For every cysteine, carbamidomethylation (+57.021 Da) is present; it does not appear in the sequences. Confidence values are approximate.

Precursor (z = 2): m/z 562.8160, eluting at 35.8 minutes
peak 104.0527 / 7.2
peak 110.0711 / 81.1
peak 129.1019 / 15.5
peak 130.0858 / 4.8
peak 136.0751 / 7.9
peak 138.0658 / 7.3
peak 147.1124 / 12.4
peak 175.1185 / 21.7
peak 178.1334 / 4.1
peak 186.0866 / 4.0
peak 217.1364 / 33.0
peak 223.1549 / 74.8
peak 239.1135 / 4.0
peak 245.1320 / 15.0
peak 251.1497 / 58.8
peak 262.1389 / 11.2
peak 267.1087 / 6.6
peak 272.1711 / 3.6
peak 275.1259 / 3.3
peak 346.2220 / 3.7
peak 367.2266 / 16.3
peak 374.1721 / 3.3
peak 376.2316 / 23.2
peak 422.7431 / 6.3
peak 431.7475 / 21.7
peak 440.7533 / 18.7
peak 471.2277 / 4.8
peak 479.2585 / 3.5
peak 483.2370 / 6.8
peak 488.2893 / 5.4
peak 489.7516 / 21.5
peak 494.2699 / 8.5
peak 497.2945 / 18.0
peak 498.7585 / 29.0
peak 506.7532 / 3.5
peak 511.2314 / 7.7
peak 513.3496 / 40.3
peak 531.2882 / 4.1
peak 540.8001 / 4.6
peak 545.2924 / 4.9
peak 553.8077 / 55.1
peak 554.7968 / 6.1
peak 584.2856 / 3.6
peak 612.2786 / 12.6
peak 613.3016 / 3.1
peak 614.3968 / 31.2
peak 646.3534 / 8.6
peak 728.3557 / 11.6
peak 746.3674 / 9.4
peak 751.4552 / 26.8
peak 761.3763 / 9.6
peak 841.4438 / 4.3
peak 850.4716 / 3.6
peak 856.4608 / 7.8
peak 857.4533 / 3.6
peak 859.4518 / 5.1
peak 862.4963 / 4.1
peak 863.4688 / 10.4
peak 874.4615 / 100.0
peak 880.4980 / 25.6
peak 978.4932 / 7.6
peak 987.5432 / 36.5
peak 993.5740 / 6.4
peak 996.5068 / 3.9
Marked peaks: y1 +R (175.1185), y4 +PIK (513.3496), y5 +T (614.3968), y6 +H (751.4552), y6^2 (376.2316), y7 +E (880.4980), y7^2 (440.7533), y8 +L (993.5740), y8^2 (497.2945), b2 +ML (245.1320), b3 +E (374.1721), b4 +H (511.2314), b5 +T (612.2786), y6-H2O^2 (367.2266), y7-NH3 (863.4688), y7-H2O^2 (431.7475), y8-H2O^2 (488.2893), a2 (217.1364), a4 (483.2370), a5 (584.2856), parent-H2O^2 (553.8077), int(HT) (239.1135), int(EH) (267.1087), imm M (104.0527), imm H (110.0711)
Proposed sequence: MLEHTPIKR, confident, 99%
Precursor error: +0.2 ppm
Share of listed intensity explained: 49%
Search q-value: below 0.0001
Measured neutral mass: 1123.617 Da
Residues the ladder does not order: P6-K8
Looks chimeric with: HIIDRVEDK [z=2] - y1 (147.1124), b2 (251.1497), y2 (262.1389), b4 (479.2585), y5 (646.3534), y6 (761.3763), y7 (874.4615), b8 (978.4932), y8 (987.5432)

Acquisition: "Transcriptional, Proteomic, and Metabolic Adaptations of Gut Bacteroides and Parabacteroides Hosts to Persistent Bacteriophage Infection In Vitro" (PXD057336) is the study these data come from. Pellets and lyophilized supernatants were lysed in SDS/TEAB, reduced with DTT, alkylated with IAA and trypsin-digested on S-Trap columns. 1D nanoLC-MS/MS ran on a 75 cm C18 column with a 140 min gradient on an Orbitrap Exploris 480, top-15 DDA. Digestion of the proteins employed trypsin. The instrument was Orbitrap Exploris 480, and the fragmentation method was HCD.